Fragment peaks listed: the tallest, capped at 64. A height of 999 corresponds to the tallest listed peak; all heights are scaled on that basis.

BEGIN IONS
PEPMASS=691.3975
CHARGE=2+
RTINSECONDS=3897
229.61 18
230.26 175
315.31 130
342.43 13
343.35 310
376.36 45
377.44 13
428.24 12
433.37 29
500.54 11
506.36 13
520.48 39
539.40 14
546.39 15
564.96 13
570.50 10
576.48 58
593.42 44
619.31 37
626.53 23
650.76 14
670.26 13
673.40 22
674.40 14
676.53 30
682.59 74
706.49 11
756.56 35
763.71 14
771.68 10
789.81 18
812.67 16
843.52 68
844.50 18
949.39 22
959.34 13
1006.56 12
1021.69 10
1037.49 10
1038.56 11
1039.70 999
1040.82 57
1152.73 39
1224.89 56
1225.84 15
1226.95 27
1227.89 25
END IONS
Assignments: 376.36 y1 +K(tmt); 433.37 y2 +G; 593.42 y3 +C(cam); 756.56 y4 +Y; 843.52 y5 +S; 1039.70 y7 +PV; 520.48 y7++; 343.35 b1 +(tmt)-I; 626.53 b4 +PVS; 576.48 y3-NH3; 315.31 a1; 682.59 precursor-H2O++; 377.44 y1 isotope; 844.50 y5 isotope; 1040.82 y7 isotope
Candidates, best first:
  (tmt)-IPVSYC(cam)GK(tmt), probability 99%
Mods: a TMT 6/10/11-plex tag on the N-terminus, carbamidomethylation on C6 and a TMT 6/10/11-plex tag on K8
Calculated mass: 1380.7841 Da
Explained intensity: 73%
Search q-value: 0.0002
Source protein: F-box only protein 40 (Fbxo40, P62932)
Residues: 353-360
Neutral mass: 1380.780 Da
Residues whose order the peaks leave open: P2-V3

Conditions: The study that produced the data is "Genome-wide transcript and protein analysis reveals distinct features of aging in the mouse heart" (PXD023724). Organism: Mus musculus. Protease used: trypsin. Recorded with CID fragmentation (instrument: Orbitrap Fusion). The fragment scans are low resolution (about ±0.5 m/z).